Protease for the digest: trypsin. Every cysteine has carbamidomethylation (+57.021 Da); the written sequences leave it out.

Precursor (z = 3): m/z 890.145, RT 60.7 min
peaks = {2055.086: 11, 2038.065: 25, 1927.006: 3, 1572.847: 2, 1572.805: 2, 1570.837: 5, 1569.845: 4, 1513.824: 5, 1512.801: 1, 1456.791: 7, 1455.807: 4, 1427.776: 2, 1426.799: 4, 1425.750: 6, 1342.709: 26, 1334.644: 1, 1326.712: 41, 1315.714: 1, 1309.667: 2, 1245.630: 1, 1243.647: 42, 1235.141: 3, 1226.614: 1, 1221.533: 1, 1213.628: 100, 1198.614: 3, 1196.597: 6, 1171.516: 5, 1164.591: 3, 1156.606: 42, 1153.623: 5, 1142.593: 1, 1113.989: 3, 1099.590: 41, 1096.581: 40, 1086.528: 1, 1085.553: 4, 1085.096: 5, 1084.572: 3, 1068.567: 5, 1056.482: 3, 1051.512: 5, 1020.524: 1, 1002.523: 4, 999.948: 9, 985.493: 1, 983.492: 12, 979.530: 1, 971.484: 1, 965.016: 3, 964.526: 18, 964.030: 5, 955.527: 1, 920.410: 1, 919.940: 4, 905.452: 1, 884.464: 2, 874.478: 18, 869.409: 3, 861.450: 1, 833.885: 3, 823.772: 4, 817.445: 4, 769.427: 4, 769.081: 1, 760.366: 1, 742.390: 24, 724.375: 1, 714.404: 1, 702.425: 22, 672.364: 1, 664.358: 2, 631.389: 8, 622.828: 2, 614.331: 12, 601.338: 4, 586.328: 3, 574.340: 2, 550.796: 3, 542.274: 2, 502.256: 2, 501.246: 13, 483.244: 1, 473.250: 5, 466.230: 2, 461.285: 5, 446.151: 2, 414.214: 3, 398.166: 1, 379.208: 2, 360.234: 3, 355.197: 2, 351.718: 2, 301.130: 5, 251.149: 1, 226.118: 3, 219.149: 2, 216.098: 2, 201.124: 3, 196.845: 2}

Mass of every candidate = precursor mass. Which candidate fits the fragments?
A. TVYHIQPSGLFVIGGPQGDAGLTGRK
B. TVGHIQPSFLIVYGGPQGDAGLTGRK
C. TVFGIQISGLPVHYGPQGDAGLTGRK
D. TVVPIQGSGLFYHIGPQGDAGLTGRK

TVYHIQPSGLFVIGGPQGDAGLTGRK (A). b and y ions that find a matching peak: 28 for A, 16 for B, 14 for C and 14 for D.

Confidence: high, 99%
Ions assigned: 360.234 is y3 | 461.285 is y4 | 631.389 is y6 | 702.425 is y7 | 351.718 is y7^2 | 817.445 is y8 | 874.478 is y9 | 1002.523 is y10 | 1099.590 is y11 | 1156.606 is y12 | 1213.628 is y13 | 1326.712 is y14 | 1572.847 is y16 | 1927.006 is y20 | 964.030 is y20^2 | 2055.086 is y21 | 769.081 is y23^3 | 201.124 is b2 | 501.246 is b4 | 614.331 is b5 | 742.390 is b6 | 983.492 is b9 | 1096.581 is b10 | 1243.647 is b11 | 1342.709 is b12 | 1455.807 is b13 | 1512.801 is b14 | 1569.845 is b15 | 2038.065 is b20 | 985.493 is y10-17 | 1196.597 is y13-17 | 1309.667 is y14-17 | 955.527 is y20-17^2 | 483.244 is b4-18 | 724.375 is b6-18 | 1226.614 is b11-17 | 473.250 is a4 | 884.464 is p-17^3 | 226.118 is int QP | 251.149 is int HI | 301.130 is int YH | 355.197 is int PSGL | 379.208 is int HIQ | 398.166 is int PQGD | 414.214 is int YHI | 542.274 is int YHIQ | 601.338 is int PSGLFV | 1570.837 is b15+i